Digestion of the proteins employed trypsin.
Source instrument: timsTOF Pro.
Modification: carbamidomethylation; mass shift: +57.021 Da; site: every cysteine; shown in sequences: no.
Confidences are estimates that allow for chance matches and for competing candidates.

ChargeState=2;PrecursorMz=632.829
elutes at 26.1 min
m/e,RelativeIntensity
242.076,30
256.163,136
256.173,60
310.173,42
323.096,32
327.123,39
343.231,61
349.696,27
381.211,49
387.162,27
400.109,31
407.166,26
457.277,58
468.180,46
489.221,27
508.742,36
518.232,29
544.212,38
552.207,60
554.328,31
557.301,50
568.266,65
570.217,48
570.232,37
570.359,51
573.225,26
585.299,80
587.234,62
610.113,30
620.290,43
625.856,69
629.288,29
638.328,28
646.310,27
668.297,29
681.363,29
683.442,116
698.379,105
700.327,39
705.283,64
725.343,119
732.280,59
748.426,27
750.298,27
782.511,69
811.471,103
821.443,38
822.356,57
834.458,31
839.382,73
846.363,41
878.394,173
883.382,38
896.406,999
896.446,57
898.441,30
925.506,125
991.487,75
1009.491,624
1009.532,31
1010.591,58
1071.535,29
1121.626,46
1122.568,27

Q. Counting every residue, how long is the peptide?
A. 12 amino acid residues.

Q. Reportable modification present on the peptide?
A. No, there is none to report.

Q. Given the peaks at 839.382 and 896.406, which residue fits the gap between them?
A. The gap equals 57.024 and corresponds to glycine (G), which has a residue mass of 57.021.

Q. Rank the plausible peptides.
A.
1. AAIIGNSQEAYK 99%

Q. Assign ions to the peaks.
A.
310.173	y2+
381.211	y3+
725.343	y6+
839.382	y7+
896.406	y8+
1009.491	y9+
1122.568	y10+
256.163	b3+
620.290	y5-H2O+
822.356	y7-NH3+
878.394	y8-H2O+
991.487	y9-H2O+
387.162	internal GNSQ

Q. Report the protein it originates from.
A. 14-3-3 protein beta/alpha-A (LOC106600193, A0ABM3EAP0, Salmo salar), residues 145 to 156; it is shared, with other genes numbering 2.

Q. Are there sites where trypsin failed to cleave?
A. No site was missed.

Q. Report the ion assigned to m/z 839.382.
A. You are looking at y7+ at m/z 839.382, which corresponds to the last 7 residues (NSQEAYK), charge 1+.

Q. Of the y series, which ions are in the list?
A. y2, y3, y6, y7, y8, y9 and y10.